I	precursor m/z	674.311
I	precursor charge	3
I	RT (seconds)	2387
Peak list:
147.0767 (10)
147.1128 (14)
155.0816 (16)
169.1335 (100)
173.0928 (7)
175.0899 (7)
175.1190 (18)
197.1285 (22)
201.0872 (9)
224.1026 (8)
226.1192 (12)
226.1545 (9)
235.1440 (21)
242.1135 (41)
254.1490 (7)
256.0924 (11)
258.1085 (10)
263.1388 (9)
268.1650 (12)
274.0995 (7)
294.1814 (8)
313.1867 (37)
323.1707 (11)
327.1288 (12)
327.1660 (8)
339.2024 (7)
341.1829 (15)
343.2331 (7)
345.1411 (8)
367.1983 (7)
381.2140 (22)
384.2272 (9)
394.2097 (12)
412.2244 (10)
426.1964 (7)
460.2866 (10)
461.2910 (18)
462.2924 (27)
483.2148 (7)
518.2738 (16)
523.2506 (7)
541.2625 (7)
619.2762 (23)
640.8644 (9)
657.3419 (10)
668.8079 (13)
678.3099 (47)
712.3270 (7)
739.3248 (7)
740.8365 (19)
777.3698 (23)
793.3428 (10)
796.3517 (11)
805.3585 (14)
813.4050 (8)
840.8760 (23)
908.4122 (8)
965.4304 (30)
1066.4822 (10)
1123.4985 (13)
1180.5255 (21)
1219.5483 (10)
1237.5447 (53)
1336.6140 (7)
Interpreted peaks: 147.1128 (y_1 +K), 294.1814 (y_2 +F), 381.2140 (y_3 +S), 518.2738 (y_4 +H), 777.3698 (y_6 +VC(+57.02)), 908.4122 (y_7 +M), 965.4304 (y_8 +G), 1066.4822 (y_9 +T), 1123.4985 (y_10 +G), 1180.5255 (y_11 +G), 1237.5447 (y_12 +G), 619.2762 (y_12(2+)), 1336.6140 (y_13 +V), 668.8079 (y_13(2+)), 712.3270 (y_14(2+) +S), 740.8365 (y_15(2+) +G), 805.3585 (y_16(2+) +E), 840.8760 (y_17(2+) +A), 242.1135 (b_3 +SGP), 341.1829 (b_4 +V), 541.2625 (b_6 +AE), 796.3517 (y_16-H2O(2+)), 224.1026 (b_3-H2O), 323.1707 (b_4-H2O), 394.2097 (b_5-H2O), 523.2506 (b_6-H2O), 313.1867 (a_4), 155.0816 (int. GP), 169.1335 (int. PV-CO), 173.0928 (int. AE-CO), 197.1285 (int. PV), 201.0872 (int. AE), 254.1490 (int. GPV), 258.1085 (int. AEG), 268.1650 (int. PVA), 345.1411 (int. AEGS)
Matches:
1) SGPVAEGSVGGGTGMVC(+57.02)HSFK | very high, 99%
Formula: C84H133N25O29S2
Calculated monoisotopic mass: 2019.9142 Da
Matched intensity: 66%
Bond coverage: 17 of 20
Protein: P1 family peptidase (HNV28_24860, A0A7Y4MTD8)
Position in protein: 189-209
Organism: Myxococcus xanthus
Stretches of unproven order: S1-P3, V16-C17

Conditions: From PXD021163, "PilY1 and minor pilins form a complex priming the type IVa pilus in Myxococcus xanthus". The sample originates from Myxococcus xanthus DK 1622. Sample details: strain: DK1622 derivative. Proteins were digested with trypsin. The instrument was Q Exactive.